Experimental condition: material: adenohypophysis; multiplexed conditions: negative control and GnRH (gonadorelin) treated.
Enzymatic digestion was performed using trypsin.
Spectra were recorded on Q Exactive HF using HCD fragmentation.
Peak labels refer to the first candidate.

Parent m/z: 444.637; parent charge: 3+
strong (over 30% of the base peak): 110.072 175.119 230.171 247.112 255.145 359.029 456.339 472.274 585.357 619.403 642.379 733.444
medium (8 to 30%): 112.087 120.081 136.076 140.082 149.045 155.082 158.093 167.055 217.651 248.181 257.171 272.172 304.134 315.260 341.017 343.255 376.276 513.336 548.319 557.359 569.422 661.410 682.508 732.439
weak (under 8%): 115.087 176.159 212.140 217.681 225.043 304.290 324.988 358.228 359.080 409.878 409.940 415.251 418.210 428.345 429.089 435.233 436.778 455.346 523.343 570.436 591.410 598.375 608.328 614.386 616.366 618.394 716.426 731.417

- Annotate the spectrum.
  456.339: b2; 230.171: tag ion; 110.072: immonium H; 343.255: b1; 376.276: y1; 257.171: y2^2; 513.336: y2; 569.422: b3; 682.508: b4; 315.260: a1; 428.345: a2

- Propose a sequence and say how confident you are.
  [TMT6plex]-LILLHHK[TMT6plex]
Probability correct: 99%
Not ruled out: none found

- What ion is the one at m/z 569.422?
  m/z 569.422: b3, the first 3 residues (LIL), charge 1+.

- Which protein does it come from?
  AT-rich interaction domain 1A (Arid1a, D4A3E3), residues 2020 to 2026.

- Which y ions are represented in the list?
  y1 and y2.

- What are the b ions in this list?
  b1, b2, b3 and b4.